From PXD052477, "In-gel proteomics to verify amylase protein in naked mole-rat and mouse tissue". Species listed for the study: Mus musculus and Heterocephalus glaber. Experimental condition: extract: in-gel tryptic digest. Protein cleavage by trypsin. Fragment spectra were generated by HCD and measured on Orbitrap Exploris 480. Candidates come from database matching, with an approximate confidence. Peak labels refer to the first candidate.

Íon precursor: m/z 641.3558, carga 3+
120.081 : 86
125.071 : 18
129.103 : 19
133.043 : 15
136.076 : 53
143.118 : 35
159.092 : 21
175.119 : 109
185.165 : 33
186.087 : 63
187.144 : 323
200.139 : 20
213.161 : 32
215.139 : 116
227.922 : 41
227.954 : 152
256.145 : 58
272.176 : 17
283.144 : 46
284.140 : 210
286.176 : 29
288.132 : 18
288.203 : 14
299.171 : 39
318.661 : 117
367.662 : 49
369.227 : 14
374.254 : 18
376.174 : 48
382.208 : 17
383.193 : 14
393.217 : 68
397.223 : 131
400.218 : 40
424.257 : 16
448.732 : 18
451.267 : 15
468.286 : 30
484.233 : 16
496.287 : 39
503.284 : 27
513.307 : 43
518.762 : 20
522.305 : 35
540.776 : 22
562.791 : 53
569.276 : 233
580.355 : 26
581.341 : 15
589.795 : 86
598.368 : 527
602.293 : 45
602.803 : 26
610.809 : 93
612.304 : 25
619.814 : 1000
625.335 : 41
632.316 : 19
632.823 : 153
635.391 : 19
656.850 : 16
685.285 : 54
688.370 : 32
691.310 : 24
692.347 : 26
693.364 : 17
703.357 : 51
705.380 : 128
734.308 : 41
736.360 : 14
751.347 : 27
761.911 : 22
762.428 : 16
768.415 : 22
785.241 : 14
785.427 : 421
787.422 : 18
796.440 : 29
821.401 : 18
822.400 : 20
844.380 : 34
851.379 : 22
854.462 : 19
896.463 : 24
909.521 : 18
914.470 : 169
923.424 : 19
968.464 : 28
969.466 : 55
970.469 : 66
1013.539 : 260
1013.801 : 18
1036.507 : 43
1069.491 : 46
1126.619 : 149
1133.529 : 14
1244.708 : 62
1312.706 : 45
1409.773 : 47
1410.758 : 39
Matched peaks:
175.12: y(1)
374.25: y(3)
688.37: y(6)
785.43: y(7)
393.22: y(7)²⁺
914.47: y(8)
1013.54: y(9)
1126.62: y(10)
1312.71: y(11)
656.85: y(11)²⁺
1409.77: y(12)
705.38: y(12)²⁺
761.91: y(13)²⁺
854.46: y(15)²⁺
215.14: b(2)
286.18: b(3)
400.22: b(4)
513.31: b(5)
796.44: b(7)
909.52: b(8)
896.46: y(8)-H2O
448.73: y(8)-H2O²⁺
382.21: b(4)-H2O
383.19: b(4)-NH3
187.14: a(2)
299.17: int. LAN
397.22: int. LPW
625.34: int. PWIVE
159.09: immonium W
ID: TLANLPWIVEPGQEAKR (almost certain)
Elemental formula: C87H140N24O25 | Calculated monoisotopic mass: 1921.0421 Da | Mass error: +1.8 ppm | Bonds covered: 12 of 16 | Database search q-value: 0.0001 | Observed mass: 1921.046 Da | Stretches of unproven order: T1-L2, G12-E14, A15-K16